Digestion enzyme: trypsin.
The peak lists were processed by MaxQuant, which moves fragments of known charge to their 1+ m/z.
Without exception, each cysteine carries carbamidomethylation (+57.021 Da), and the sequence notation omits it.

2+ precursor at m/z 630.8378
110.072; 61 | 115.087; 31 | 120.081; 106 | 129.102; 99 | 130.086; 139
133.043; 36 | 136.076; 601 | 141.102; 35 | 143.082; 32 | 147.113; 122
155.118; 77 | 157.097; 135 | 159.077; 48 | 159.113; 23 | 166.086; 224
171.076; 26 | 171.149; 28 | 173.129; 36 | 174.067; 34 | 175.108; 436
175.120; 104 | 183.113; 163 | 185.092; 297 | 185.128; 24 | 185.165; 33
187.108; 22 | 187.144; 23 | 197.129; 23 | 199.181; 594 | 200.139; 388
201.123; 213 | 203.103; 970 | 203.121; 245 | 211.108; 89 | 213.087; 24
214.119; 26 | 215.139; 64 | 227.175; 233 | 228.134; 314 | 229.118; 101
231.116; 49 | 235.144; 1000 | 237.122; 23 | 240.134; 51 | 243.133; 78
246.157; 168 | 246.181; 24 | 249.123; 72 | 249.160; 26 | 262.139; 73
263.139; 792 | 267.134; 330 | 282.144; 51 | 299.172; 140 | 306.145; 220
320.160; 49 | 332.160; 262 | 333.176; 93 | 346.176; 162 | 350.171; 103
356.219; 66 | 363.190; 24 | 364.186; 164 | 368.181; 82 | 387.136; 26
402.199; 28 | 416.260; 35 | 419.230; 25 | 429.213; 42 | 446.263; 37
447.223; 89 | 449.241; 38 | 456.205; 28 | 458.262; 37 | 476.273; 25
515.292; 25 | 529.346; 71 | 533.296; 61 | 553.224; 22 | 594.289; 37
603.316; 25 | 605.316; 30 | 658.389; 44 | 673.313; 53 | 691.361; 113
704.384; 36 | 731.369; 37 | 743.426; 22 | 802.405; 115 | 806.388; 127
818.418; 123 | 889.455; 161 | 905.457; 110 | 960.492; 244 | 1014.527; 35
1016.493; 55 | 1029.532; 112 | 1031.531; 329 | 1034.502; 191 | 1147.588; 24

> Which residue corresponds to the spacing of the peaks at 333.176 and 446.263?
Observed 113.087, residue mass 113.084, matched to leucine or isoleucine (L/I).

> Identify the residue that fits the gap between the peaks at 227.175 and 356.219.
Subtraction gives 129.044, which matches the residue mass of glutamate (E) (129.043).

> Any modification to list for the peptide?
No modifications to list.

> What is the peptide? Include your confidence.
- IIEVDGTSLADK - 99%

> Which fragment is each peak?
147.113 (y1 +K), 262.139 (y2 +D), 333.176 (y3 +A), 446.263 (y4 +L), 533.296 (y5 +S), 691.361 (y7 +GT), 806.388 (y8 +D), 905.457 (y9 +V), 1034.502 (y10 +E), 1147.588 (y11 +I), 227.175 (b2 +II), 356.219 (b3 +E), 129.102 (y1-H2O), 130.086 (y1-NH3), 1016.493 (y10-H2O), 199.181 (a2)

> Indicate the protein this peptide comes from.
Patj homolog (LOC118275699, A0A2H1V279, Spodoptera frugiperda), residues 256 to 267.

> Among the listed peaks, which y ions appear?
y1, y2, y3, y4, y5, y7, y8, y9, y10 and y11.

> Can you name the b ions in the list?
b2 and b3.

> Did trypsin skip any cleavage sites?
None present.